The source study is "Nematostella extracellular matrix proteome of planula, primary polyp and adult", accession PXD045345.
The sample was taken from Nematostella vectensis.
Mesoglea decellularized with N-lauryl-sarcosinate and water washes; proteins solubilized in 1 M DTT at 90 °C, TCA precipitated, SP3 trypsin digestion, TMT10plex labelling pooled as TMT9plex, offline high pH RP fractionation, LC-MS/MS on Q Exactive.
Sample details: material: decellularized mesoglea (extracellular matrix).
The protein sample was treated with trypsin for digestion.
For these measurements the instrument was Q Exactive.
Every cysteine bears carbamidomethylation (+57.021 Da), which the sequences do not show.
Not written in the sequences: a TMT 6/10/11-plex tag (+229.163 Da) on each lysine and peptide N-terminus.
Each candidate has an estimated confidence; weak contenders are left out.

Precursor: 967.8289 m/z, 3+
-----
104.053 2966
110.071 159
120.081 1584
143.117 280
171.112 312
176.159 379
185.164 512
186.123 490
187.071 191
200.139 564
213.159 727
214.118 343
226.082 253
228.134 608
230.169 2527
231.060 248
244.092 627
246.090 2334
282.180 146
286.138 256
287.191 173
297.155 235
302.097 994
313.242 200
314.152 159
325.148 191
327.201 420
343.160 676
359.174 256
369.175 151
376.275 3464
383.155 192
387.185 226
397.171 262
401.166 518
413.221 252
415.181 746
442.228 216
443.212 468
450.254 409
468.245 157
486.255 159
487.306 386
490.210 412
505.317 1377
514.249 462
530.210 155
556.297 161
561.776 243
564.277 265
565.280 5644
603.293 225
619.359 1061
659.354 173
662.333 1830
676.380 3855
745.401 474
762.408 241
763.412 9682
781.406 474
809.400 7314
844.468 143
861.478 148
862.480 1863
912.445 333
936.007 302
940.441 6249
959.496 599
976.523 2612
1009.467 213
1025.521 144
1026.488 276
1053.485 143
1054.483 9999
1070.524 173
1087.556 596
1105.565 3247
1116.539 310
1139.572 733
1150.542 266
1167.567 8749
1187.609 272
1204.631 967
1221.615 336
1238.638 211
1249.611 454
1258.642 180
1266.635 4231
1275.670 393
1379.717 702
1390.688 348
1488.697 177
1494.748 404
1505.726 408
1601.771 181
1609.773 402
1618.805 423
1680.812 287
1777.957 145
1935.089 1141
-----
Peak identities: 376.275 [y1]; 505.317 [y2]; 619.359 [y3]; 676.380 [y4]; 763.412 [y5]; 862.480 [y6]; 976.523 [y7]; 1105.565 [y8]; 1204.631 [y9]; 1275.670 [y10]; 1390.688 [y11]; 1505.726 [y12]; 1618.805 [y13]; 287.191 [b1]; 450.254 [b2]; 565.280 [b3]; 662.333 [b4]; 809.400 [b5]; 487.306 [y2-H2O]; 659.354 [y4-NH3]; 745.401 [y5-H2O]; 844.468 [y6-H2O]; 959.496 [y7-NH3]; 1087.556 [y8-H2O]; 1187.609 [y9-NH3]; 1258.642 [y10-NH3]; 1488.697 [y12-NH3]; 1601.771 [y13-NH3]; 781.406 [a5]; 143.117 [int AV-CO]; 171.112 [int AV]; 185.164 [int LV-CO]; 186.123 [int NV-CO]; 187.071 [int DA]; 200.139 [int NL-CO]; 213.159 [int LV]; 214.118 [int NV]; 226.082 [int EN-H2O]; 228.134 [int NL]; 231.060 [int DD]; 244.092 [int EN]; 286.138 [int DAV]; 302.097 [int DDA]; 325.148 [int VEN-H2O]; 327.201 [int NLV]; 343.160 [int VEN]; 401.166 [int DDAV]; 415.181 [int LDDA]; 442.228 [int VENV]; 443.212 [int VLDD]; 104.053 [imm. M]; 120.081 [imm. F]; 230.169 [intact tag]
Proposed sequence: GYDPFM[+15.9949]NLVLDDAVENVSGNEK selected as M+1
ID confidence: probable
Alternatives: GYDPFM[+15.9949]N[+0.9840]LVLDDAVENVSGNEK (outside chance)
Deamidation and a 13C precursor both add about 1 Da.
Modifications: oxidation on M6
Calculated mass: 2899.4315 Da
Source protein: Small nuclear ribonucleoprotein G (NEMVEDRAFT_v1g238540, A7RII4)
Protein positions: 33-54
Observed mass: 2900.465 Da (M+1 peak)
Order not fixed by the main ion series: M6-V9